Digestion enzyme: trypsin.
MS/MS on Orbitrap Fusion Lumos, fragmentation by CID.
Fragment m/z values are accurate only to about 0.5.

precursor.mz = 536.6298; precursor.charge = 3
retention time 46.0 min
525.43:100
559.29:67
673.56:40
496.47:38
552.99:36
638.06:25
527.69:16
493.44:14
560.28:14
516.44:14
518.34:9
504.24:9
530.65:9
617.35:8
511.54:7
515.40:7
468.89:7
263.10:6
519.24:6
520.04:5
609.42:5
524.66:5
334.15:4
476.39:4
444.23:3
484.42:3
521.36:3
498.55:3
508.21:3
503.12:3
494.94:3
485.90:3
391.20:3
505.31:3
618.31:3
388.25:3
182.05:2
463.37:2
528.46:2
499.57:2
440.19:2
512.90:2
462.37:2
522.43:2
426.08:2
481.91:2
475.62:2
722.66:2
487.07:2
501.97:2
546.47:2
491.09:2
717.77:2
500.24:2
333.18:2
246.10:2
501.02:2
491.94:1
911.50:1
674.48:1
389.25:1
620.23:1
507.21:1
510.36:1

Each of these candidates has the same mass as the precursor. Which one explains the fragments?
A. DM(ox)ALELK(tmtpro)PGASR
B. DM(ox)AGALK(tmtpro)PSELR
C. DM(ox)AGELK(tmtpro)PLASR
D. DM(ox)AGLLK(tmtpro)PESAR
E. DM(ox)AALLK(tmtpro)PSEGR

D, which is DM(ox)AGLLK(tmtpro)PESAR. Matching b and y ions: 9 for A, 10 for B, 9 for C, 16 for D and 6 for E.

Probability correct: 99%
Peaks accounted for:
m/z 263.10: b2
m/z 334.15: b3
m/z 391.20: b4
m/z 444.23: y4-H2O
m/z 462.37: y4
m/z 496.47: y6^2+
m/z 504.24: b5
m/z 505.31: b5 13C
m/z 516.44: b7-H2O^2+
m/z 525.43: b7^2+
m/z 530.65: parent-H2O^3+
m/z 552.99: y7^2+
m/z 559.29: y5
m/z 560.28: y5 13C
m/z 609.42: y8^2+
m/z 617.35: b6
m/z 618.31: b6 13C
m/z 638.06: y9^2+
m/z 673.56: y10^2+